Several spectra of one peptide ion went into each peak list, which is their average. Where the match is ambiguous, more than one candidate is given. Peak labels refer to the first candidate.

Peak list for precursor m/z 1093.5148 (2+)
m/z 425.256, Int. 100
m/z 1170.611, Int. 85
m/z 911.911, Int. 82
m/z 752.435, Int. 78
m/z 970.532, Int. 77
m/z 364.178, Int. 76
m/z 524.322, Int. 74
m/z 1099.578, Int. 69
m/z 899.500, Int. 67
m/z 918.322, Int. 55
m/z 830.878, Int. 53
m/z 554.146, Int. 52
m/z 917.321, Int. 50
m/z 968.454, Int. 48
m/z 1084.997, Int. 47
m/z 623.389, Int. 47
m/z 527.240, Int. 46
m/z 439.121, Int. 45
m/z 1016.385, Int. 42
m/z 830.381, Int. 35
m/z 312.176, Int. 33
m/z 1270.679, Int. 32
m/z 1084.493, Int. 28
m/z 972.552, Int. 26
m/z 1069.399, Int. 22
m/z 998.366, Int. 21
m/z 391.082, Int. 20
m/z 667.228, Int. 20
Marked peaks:
y2	312.176
b3	364.178
C(+57.02)DD internal	391.082
y3	425.256
YC(+57.02)D internal	439.121
y4	524.322
b4	527.240
YC(+57.02)DD internal	554.146
y5	623.389
y6	752.435
y14^2+	830.381
y14^2+ isotope	830.878
y7	899.500
y15^2+	911.911
b7	917.321
b7 isotope	918.322
y16^2+	968.454
y8	970.532
b8	1016.385
precursor-H2O^2+	1084.493
precursor-NH3^2+	1084.997
y9	1099.578
y10	1170.611
Proposed sequence: SYLYC(+57.02)DDVAEAFEVVLHR
Probability correct: 99%
Modified residues: carbamidomethylation on C5
Monoisotopic mass: 2185.0150 Da
Explained intensity: 92%
Stretches of unproven order: S1-Y2, C5-D7, H17-R18

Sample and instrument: Taxonomy: Zea mays. Fragmentation = CID.